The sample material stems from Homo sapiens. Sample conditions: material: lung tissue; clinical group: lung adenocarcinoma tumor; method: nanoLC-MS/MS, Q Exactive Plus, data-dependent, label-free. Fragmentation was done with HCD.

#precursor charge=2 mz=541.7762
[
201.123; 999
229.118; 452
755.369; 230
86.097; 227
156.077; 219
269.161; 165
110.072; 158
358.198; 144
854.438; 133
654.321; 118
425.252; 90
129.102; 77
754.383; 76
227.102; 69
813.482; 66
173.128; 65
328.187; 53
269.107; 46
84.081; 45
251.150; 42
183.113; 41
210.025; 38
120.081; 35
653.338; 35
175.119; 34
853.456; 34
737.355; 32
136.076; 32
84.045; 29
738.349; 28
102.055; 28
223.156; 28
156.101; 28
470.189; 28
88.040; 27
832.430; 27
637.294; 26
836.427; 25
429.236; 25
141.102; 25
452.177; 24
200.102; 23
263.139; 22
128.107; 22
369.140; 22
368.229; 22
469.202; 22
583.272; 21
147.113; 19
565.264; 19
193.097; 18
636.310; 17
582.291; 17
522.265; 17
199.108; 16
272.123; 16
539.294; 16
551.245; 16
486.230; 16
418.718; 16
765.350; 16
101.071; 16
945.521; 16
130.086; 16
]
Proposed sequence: DIVTN[+0.9840]NGVIH
Match confidence: favoured
Next best: DIVTNN[+0.9840]GVIH (outside chance)
Source protein: Periostin (POSTN, Q15063)
Residues: 350-359
Taxon: Homo sapiens
Observed mass: 1081.538 Da
Marked peaks under the best match: 156.08 y1, 269.16 y2, 368.23 y3, 425.25 y4, 539.29 y5, 654.32 y6, 755.37 y7, 854.44 y8, 229.12 b2, 328.19 b3, 429.24 b4, 251.15 y2-H2O, 522.27 y5-NH3, 637.29 y6-NH3, 737.36 y7-H2O, 738.35 y7-NH3, 836.43 y8-H2O, 418.72 y8-H2O++, 88.04 a1, 201.12 a2, 86.10 imm(L/I), 110.07 imm(H)